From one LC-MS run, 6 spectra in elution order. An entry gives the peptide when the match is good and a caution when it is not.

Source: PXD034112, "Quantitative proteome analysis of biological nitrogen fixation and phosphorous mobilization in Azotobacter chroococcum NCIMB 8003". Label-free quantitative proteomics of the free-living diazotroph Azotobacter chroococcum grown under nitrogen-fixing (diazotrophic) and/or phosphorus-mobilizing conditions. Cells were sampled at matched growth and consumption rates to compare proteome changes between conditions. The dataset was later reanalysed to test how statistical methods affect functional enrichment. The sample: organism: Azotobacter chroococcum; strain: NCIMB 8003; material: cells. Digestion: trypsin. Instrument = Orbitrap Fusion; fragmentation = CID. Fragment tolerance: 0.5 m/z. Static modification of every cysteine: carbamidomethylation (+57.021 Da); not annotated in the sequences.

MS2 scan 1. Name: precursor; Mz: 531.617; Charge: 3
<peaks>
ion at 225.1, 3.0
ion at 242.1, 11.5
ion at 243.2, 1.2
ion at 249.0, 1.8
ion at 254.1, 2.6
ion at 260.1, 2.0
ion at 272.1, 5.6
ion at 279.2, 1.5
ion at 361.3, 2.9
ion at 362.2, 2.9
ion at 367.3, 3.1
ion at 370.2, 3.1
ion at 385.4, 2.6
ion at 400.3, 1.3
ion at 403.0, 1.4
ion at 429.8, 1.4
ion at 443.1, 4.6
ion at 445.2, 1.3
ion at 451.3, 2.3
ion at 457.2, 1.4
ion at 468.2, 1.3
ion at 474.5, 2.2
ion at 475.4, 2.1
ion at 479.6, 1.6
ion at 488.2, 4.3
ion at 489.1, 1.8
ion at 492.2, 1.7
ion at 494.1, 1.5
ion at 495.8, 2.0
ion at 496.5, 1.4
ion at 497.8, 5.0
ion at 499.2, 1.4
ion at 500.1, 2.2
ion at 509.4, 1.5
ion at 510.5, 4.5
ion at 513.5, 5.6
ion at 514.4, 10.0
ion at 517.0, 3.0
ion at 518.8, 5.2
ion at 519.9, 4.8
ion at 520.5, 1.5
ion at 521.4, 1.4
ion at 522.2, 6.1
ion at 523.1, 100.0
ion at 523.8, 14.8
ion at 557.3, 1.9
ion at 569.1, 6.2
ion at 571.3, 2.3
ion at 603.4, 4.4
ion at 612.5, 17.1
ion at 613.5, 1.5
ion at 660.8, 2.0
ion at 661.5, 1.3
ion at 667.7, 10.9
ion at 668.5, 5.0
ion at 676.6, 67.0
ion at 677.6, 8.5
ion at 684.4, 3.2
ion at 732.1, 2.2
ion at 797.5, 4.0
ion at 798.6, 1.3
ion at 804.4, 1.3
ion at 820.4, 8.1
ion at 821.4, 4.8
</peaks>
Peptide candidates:
  LQQSAAPQPDERPR, probable
Assigned peaks: 225.1: b2-NH3; 242.1: b2; 272.1: y2; 370.2: b3; 497.8: y8(2+); 518.8: b10(2+); 612.5: y11(2+); 667.7: y12-H2O(2+) or y12-NH3(2+); 676.6: y12(2+)

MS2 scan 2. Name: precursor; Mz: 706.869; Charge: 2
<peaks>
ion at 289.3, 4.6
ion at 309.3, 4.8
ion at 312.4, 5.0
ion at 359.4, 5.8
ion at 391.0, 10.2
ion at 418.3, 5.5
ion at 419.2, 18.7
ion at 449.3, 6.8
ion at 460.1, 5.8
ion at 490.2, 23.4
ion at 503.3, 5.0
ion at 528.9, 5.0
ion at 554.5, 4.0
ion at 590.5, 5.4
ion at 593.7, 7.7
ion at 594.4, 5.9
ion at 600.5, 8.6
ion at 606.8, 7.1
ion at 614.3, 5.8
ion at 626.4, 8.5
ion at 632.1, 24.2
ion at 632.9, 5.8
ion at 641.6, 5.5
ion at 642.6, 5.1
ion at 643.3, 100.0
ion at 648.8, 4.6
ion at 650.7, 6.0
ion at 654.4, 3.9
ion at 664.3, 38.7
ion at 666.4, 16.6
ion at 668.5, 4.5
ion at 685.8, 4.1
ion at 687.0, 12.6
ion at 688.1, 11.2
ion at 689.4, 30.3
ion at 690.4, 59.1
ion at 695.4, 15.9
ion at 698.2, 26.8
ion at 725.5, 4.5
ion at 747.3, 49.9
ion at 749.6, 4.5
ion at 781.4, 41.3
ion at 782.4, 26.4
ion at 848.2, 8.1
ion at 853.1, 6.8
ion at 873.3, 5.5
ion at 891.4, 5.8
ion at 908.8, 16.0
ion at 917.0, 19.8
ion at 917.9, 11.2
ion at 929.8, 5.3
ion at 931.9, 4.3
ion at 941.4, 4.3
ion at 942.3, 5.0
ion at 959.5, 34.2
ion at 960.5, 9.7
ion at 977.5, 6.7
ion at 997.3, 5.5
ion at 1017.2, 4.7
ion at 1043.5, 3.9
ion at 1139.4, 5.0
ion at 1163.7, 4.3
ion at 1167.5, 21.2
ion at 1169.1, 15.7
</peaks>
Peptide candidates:
  IIARPDDEQEAR, probable
Assigned peaks: 503.3: y4; 614.3: y5-H2O; 632.1: y5; 666.4: b6; 698.2: p-H2O(2+); 747.3: y6; 781.4: b7; 782.4: b7 isotope; 941.4: y8-H2O; 942.3: y8-NH3; 959.5: y8; 960.5: y8 isotope; 1167.5: b10

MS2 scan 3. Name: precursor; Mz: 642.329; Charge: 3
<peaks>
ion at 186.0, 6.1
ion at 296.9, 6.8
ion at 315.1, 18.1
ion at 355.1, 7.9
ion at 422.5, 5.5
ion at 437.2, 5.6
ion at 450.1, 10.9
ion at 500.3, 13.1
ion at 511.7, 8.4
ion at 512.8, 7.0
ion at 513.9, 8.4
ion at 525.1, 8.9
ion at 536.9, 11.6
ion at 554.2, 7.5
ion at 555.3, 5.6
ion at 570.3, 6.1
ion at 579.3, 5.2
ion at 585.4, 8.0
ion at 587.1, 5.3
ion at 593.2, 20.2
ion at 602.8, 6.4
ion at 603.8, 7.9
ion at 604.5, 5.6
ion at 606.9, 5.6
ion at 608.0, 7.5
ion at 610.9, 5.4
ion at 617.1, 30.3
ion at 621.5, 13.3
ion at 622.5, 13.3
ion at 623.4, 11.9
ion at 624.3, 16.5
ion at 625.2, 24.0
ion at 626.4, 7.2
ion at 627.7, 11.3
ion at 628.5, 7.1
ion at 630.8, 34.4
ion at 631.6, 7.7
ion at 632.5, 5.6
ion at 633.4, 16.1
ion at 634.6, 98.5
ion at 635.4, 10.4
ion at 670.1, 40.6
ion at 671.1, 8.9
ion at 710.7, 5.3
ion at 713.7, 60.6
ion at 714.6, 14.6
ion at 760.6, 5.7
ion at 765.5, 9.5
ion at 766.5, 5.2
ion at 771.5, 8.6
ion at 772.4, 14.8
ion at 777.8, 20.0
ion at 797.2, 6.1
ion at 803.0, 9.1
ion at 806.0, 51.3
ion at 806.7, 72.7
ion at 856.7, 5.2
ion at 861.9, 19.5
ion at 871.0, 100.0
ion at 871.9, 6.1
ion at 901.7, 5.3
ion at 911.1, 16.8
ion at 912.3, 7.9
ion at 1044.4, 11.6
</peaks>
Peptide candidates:
  NAEGQSAPRDPQAESVIR, secure
Assigned peaks: 186.0: b2; 315.1: b3; 355.1: b4-NH3; 500.3: b5; 513.9: b10(2+); 570.3: b6-NH3; 585.4: y5-H2O; 587.1: b6; 634.6: y11(2+); 670.1: y12(2+); 713.7: y13(2+); 777.8: y14(2+); 806.0: y15(2+)

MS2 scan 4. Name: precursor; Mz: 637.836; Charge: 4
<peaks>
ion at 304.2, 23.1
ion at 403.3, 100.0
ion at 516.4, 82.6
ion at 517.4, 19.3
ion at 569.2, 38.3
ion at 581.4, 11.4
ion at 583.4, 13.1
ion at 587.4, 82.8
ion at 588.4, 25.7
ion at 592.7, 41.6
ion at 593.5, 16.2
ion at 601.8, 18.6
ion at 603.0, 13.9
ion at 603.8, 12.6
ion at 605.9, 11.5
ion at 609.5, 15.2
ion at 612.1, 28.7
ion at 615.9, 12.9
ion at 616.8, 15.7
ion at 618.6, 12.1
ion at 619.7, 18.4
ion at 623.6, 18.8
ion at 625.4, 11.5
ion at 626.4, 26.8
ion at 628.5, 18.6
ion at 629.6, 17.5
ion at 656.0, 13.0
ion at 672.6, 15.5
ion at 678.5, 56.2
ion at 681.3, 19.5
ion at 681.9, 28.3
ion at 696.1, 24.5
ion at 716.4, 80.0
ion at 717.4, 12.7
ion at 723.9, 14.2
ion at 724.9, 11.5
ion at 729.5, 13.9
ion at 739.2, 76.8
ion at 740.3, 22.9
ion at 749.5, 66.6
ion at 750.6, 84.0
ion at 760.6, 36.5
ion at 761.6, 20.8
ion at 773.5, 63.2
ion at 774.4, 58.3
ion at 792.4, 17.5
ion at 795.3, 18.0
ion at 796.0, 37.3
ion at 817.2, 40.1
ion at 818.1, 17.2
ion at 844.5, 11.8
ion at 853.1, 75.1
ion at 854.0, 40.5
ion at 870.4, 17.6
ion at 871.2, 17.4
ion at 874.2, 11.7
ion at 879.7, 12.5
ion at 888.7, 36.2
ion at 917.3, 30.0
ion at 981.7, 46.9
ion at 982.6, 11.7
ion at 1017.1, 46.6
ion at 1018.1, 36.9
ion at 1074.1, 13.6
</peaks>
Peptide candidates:
  SKQPSLSYKDAGVDIDAGEALVER, probable
Assigned peaks: 304.2: y2; 403.3: y3; 516.4: y4; 517.4: y4 isotope; 569.2: b16(3+); 587.4: y5; 588.4: y5 isotope; 592.7: b17(3+); 672.6: y13(2+) or b13-H2O(2+); 678.5: b20(3+); 716.4: y6; 717.4: y6 isotope; 739.2: b14(2+); 773.5: y7; 844.5: y8; 853.1: b16(2+); 879.7: b17-H2O(2+); 888.7: b17(2+); 917.3: b18(2+); 981.7: b19(2+); 1017.1: b20(2+)

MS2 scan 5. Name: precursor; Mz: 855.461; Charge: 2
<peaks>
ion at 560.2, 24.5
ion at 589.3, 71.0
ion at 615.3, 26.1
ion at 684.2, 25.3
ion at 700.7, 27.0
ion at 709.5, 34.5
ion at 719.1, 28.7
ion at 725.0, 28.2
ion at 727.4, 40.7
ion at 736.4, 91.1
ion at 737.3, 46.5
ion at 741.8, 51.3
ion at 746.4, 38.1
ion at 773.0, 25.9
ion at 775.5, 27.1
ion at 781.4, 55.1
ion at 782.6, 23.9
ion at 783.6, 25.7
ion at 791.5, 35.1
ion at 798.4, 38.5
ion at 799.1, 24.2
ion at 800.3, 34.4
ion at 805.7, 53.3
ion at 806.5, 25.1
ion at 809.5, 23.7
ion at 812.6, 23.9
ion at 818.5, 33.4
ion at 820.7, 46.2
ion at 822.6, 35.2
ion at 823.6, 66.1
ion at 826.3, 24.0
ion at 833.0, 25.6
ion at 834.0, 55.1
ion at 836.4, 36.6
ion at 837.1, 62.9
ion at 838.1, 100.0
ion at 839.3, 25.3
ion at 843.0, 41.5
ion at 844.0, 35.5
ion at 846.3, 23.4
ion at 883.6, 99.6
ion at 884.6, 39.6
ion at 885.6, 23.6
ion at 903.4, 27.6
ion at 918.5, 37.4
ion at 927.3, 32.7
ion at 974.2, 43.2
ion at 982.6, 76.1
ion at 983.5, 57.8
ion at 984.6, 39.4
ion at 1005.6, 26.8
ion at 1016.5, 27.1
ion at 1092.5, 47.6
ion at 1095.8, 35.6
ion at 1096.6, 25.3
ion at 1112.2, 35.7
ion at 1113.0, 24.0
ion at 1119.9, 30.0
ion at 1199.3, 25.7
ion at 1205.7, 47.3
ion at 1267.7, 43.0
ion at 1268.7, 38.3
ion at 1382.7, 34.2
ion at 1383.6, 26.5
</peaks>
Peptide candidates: not identified

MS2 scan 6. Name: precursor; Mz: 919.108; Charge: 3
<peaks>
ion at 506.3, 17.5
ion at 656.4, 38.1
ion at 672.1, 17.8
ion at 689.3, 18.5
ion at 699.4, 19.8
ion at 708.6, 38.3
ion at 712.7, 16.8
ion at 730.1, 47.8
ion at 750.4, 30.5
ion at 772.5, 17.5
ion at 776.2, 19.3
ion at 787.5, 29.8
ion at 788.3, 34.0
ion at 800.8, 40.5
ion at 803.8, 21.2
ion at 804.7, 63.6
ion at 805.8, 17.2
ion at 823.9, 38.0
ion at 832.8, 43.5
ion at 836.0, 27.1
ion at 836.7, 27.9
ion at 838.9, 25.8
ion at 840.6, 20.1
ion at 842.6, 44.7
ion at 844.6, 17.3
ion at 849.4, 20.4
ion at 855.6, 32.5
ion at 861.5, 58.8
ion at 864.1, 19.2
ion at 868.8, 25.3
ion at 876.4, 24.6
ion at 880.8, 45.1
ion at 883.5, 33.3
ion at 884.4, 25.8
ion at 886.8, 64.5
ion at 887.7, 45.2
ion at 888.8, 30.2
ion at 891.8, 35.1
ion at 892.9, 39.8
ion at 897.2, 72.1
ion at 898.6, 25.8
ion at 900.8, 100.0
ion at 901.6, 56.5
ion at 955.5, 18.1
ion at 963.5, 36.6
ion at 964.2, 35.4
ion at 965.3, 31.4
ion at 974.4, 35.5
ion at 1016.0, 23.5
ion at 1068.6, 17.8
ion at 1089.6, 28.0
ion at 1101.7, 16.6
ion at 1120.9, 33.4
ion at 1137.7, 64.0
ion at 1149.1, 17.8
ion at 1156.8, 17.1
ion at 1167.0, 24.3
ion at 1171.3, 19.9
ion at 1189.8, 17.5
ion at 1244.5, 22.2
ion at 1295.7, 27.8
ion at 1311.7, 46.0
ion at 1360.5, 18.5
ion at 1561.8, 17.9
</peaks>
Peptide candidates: unidentified